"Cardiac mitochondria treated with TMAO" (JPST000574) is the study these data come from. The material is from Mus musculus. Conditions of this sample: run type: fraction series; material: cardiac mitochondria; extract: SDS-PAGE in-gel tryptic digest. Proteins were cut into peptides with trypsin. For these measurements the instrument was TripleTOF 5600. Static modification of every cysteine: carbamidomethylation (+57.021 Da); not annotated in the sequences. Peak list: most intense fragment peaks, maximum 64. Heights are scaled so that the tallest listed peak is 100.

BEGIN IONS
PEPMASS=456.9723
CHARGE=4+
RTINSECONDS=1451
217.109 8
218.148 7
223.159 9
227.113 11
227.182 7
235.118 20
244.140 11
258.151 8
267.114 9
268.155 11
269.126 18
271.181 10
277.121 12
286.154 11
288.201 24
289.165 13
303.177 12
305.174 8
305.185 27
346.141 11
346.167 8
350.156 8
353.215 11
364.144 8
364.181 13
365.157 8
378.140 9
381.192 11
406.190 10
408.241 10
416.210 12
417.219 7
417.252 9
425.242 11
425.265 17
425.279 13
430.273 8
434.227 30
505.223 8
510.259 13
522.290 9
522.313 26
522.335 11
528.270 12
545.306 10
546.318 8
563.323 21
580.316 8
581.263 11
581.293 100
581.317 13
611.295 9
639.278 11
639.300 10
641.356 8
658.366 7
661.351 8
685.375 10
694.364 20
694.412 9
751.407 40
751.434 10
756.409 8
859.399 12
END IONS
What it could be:
#1 RKPMSQEEM[Oxidation]EFIQR	tentative, 40%
#2 RKPM[Oxidation]SQEEMEFIQR	doubtful, 20%
Same sequence; the site is what is uncertain.
Peak assignments (first sequence): {"286.154": "y2-NH3", "303.177": "y2", "563.323": "y4"}